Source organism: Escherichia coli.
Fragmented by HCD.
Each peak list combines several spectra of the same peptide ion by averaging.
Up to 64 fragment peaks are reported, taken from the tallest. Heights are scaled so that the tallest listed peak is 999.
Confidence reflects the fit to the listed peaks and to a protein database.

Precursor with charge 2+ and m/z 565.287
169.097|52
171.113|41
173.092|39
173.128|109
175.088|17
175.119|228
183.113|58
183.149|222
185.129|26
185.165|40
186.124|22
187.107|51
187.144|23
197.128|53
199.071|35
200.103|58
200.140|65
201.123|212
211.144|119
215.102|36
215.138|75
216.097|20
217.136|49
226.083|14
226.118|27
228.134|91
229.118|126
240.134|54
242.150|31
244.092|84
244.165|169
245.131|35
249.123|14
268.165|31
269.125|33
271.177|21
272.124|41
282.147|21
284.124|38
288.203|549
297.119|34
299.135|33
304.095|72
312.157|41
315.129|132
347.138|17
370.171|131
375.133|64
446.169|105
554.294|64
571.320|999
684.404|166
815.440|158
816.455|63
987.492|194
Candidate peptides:
  AAGDMIPADLR	near certain, 99%
PTMs: none | Formula: C47H80N14O16S | Share of listed intensity explained: 72% | Bonds covered: 7 of 10
Annotation:
169.097|52 <int(PA)>
171.113|41 <none>
173.092|39 <none>
173.128|109 <none>
175.088|17 <none>
175.119|228 <y1>
183.113|58 <none>
183.149|222 <int(IP-CO)>
185.129|26 <none>
185.165|40 <none>
186.124|22 <none>
187.107|51 <none>
187.144|23 <none>
197.128|53 <none>
199.071|35 <none>
200.103|58 <b3>
200.140|65 <none>
201.123|212 <int(DL-CO)>
211.144|119 <int(IP)>
215.102|36 <none>
215.138|75 <none>
216.097|20 <none>
217.136|49 <int(MI-CO)>
226.083|14 <none>
226.118|27 <none>
228.134|91 <none>
229.118|126 <int(DL)>
240.134|54 <none>
242.150|31 <none>
244.092|84 <int(AGD)>
244.165|169 <none>
245.131|35 <int(MI)>
249.123|14 <none>
268.165|31 <none>
269.125|33 <none>
271.177|21 <y2-NH3>
272.124|41 <none>
282.147|21 <none>
284.124|38 <int(PAD)>
288.203|549 <y2>
297.119|34 <b4-H2O>
299.135|33 <none>
304.095|72 <int(GDM)>
312.157|41 <none>
315.129|132 <b4>
347.138|17 <none>
370.171|131 <none>
375.133|64 <int(AGDM)>
446.169|105 <b5>
554.294|64 <y5-NH3>
571.320|999 <y5>
684.404|166 <y6>
815.440|158 <y7>
816.455|63 <y7 13C>
987.492|194 <y9>